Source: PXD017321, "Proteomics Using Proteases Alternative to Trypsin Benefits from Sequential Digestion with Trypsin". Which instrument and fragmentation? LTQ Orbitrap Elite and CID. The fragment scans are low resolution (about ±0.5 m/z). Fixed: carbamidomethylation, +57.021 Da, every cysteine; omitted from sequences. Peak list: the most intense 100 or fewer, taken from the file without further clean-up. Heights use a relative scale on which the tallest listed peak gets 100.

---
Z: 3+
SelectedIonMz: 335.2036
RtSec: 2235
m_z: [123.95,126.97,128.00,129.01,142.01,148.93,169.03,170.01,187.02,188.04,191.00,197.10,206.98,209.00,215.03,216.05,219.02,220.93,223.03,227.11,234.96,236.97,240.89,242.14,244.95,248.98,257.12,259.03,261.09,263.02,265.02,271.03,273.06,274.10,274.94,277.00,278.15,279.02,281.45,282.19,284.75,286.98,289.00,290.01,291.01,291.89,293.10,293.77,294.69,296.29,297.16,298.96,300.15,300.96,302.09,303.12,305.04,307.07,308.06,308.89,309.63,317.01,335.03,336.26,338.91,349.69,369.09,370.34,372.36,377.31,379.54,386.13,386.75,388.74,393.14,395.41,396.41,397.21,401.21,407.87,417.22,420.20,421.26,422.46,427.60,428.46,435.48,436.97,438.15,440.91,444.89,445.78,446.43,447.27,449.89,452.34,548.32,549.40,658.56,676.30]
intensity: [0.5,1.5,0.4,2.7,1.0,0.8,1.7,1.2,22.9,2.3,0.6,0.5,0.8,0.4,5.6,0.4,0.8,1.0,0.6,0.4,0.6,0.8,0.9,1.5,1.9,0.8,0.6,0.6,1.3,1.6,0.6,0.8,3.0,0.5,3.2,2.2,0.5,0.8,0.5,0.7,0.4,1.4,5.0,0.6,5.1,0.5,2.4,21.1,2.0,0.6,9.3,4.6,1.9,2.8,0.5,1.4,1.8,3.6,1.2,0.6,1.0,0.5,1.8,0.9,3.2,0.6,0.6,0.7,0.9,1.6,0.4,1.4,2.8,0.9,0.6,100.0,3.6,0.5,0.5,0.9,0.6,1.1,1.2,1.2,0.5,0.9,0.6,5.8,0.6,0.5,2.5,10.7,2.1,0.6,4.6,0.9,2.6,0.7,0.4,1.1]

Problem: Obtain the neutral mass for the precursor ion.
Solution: 1002.589 Da = 3 × (m/z − 1.00728).

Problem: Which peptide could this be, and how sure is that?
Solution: DVLKKCKI
Est. probability: 99%

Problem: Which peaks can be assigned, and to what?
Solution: y4 = 548.32, y4 2+ = 274.94, y5 2+ = 338.91, y6 2+ = 395.41, y7 2+ = 444.89, y7 3+ = 297.16, b2 = 215.03, b7 2+ = 436.97, a2 = 187.02, y4 M+1 = 549.40

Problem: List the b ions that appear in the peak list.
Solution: b2 and b7.